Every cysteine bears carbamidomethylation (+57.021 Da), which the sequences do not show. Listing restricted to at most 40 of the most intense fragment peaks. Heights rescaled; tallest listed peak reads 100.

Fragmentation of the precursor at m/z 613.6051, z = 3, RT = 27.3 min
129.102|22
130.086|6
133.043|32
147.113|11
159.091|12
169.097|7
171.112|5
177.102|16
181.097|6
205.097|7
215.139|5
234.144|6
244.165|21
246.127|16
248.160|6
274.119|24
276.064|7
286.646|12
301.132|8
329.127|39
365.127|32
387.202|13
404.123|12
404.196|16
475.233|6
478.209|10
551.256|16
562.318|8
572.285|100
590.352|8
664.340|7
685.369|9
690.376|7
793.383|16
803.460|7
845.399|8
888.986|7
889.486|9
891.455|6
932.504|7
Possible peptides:
- GFCILCDQCIPACPK, confident, 99%
Modified residues: only the fixed ones | Molecular formula: C77H123N21O23S4 | Precursor error: -2.7 ppm | Explained intensity: 75% | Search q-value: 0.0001 | Species: Methanothermobacter thermautotrophicus | Measured neutral mass: 1837.793 Da | Stretches of unproven order: G1-F2, L5-Q8
Ion assignments:
129.102|22 y1-H2O
130.086|6 y1-NH3
133.043|32 C(cam) immonium
147.113|11 y1
159.091|12 ?
169.097|7 int PA
171.112|5 ?
177.102|16 a2
181.097|6 ?
205.097|7 b2
215.139|5 ?
234.144|6 ?
244.165|21 y2
246.127|16 int CI-CO
248.160|6 ?
274.119|24 int CI
276.064|7 int CD
286.646|12 y5++
301.132|8 ?
329.127|39 int PAC
365.127|32 b3
387.202|13 int CIL
404.123|12 int CDQ
404.196|16 y3
475.233|6 y4
478.209|10 b4
551.256|16 ?
562.318|8 ?
572.285|100 y5
590.352|8 ?
664.340|7 ?
685.369|9 y6
690.376|7 ?
793.383|16 ?
803.460|7 ?
845.399|8 y7
888.986|7 ?
889.486|9 ?
891.455|6 ?
932.504|7 ?

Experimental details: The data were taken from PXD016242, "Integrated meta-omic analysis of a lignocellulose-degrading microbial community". Recorded for this sample: organism: SEM1b microbial consortium (Ruminiclostridium thermocellum, Coprothermobacter proteolyticus, Methanothermobacter thermautotrophicus and others); material: cells from culture; medium: spruce cellulose medium; time: 18 h. Protein digestion was performed with trypsin. Instrument: Q Exactive, HCD.